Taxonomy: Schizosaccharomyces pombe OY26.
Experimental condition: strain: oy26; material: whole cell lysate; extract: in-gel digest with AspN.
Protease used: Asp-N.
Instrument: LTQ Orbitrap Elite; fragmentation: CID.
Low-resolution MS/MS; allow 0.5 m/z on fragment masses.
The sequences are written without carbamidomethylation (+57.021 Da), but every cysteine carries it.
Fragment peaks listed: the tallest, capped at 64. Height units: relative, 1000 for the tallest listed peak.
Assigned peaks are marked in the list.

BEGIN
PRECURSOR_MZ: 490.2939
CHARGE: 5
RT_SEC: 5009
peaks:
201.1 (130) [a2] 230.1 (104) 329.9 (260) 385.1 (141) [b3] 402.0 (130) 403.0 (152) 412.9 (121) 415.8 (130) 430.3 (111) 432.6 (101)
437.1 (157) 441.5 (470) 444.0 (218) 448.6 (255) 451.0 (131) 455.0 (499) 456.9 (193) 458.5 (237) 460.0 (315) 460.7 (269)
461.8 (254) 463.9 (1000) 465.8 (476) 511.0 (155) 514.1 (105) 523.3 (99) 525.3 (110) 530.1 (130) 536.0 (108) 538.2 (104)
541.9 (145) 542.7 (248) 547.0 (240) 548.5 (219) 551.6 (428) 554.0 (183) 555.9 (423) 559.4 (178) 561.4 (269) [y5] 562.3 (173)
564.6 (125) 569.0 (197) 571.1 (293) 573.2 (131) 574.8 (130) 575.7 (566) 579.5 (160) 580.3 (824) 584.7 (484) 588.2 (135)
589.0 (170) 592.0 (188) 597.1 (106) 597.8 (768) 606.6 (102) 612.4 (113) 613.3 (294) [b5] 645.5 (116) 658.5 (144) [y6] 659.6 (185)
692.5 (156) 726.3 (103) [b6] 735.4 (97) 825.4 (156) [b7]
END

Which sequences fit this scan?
{"DLRVELVKGYVKKNFPSTKLL": "high"}